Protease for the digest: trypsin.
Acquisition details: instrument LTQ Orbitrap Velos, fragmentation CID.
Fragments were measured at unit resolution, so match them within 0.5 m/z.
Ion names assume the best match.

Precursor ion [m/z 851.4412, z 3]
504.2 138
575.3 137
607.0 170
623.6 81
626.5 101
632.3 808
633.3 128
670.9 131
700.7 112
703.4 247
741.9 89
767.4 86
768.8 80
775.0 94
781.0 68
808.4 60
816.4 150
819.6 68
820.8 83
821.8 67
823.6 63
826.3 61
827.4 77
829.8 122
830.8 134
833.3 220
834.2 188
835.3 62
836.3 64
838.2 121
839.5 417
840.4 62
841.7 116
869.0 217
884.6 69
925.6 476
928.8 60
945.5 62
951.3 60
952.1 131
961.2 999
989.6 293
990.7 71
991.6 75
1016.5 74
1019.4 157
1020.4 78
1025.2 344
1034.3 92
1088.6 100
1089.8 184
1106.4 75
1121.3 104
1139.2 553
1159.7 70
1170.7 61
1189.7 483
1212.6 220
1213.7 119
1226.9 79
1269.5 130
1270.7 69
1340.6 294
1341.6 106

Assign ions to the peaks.
ion	m/z
y4	504.2
y5	575.3
y6	632.3
y7	703.4
y8	816.4
y9	945.5
y10	1016.5
y12	1212.6
y12(2+)	607.0
y15(2+)	767.4
y20(2+)	1034.3
y21(2+)	1121.3
y22(2+)	1170.7
b9	1019.4
b10	1106.4
b11	1269.5
b12	1340.6
b12(2+)	670.9
b16(2+)	869.0
b17(2+)	925.6
b18(2+)	961.2
b19(2+)	989.6
b20(2+)	1025.2
b21(2+)	1089.8
b22(2+)	1139.2
b23(2+)	1189.7
b10-H2O	1088.6
b18-H2O(2+)	952.1
y6 isotope	633.3
b9 isotope	1020.4
y12 isotope	1213.7
b11 isotope	1270.7
b12 isotope	1341.6

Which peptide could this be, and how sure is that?
* VIVC(+71.04)SPSYVSYAPVAELAGAEVTR: 0.99

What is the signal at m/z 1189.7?
The ion observed at m/z 1189.7 is b23(2+). It represents the first 23 residues (VIVCSPSYVSYAPVAELAGAEVT), charge 2+.

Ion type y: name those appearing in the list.
y4, y5, y6, y7, y8, y9, y10, y12, y15, y20, y21 and y22.

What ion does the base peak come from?
m/z 961.2: b18(2+), the first 18 residues (VIVCSPSYVSYAPVAELA), charge 2+.